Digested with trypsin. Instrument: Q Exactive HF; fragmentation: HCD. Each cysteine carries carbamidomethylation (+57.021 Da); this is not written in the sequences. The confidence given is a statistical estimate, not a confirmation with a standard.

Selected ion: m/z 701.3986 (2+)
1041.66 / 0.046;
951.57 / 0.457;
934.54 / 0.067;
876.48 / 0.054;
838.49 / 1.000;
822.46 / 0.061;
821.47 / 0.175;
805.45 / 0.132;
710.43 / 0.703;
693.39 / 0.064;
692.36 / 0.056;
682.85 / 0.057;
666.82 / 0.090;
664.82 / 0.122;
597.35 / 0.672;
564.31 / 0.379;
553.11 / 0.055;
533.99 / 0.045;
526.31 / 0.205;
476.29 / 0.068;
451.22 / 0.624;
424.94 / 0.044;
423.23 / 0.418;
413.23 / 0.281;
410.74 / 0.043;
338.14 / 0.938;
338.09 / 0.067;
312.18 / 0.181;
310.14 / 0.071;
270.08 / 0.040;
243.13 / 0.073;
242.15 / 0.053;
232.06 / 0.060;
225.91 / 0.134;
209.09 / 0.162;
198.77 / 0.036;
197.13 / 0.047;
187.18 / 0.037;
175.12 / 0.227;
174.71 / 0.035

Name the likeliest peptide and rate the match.
(pyro)-QPELLQLALTHR (prob. 99%)

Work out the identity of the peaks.
y7+ = 838.49, b3+ = 338.14, y6+ = 710.43, y5+ = 597.35, b4+ = 451.22, y8+ = 951.57, a4+ = 423.23, b5+ = 564.31, y3+ = 413.23, y1+ = 175.12, y4+ = 526.31, y2+ = 312.18, y7-NH3+ = 821.47, b2+ = 209.09, b7+ = 805.45, int(EL) = 243.13, a3+ = 310.14, y8++ = 476.29, y8-NH3+ = 934.54, b6+ = 692.36, b8+ = 876.48, int(LQ) = 242.15, y7-H2O++ = 410.74